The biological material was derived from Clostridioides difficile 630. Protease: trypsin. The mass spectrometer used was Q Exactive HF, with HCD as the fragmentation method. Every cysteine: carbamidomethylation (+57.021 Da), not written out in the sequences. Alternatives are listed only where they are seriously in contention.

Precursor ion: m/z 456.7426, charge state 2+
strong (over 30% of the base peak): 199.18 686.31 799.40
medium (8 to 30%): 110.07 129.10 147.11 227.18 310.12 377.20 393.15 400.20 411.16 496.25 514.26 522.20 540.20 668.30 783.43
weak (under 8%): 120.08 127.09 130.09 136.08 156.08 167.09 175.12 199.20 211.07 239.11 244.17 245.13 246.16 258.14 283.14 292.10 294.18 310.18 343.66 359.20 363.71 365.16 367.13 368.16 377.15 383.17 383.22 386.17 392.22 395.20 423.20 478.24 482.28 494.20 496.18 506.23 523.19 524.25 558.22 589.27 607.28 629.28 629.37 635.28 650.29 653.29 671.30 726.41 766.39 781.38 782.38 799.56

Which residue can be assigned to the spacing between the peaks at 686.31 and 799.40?
The difference is 113.09, which corresponds to leucine or isoleucine (L/I), residue mass 113.08.

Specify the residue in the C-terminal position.
Lysine, K.

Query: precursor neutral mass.
(m/z − 1.00728) × 2 = 911.471 Da.

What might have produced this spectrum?
IIGDHTEK, very high, 99%

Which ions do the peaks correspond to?
110.07 = imm H; 129.10 = y1-H2O; 130.09 = y1-NH3; 147.11 = y1; 199.18 = a2; 227.18 = b2; 239.11 = internal HT; 258.14 = y2-H2O; 310.12 = internal GDH; 343.66 = y6++; 359.20 = y3-H2O; 368.16 = internal HTE; 377.20 = y3; 400.20 = y7++; 411.16 = internal GDHT; 423.20 = internal IGDH; 496.25 = y4-H2O; 514.26 = y4; 668.30 = y6-H2O; 686.31 = y6; 781.38 = y7-H2O; 799.40 = y7

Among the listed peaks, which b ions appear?
b2.

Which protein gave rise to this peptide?
Pyruvate:ferredoxin oxidoreductase (pfo, Q183B6), residues 439 to 446.

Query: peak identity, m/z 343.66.
m/z 343.66 = y6++; the last 6 residues (GDHTEK), charge 2+.

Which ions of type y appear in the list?
y1, y3, y4, y6 and y7.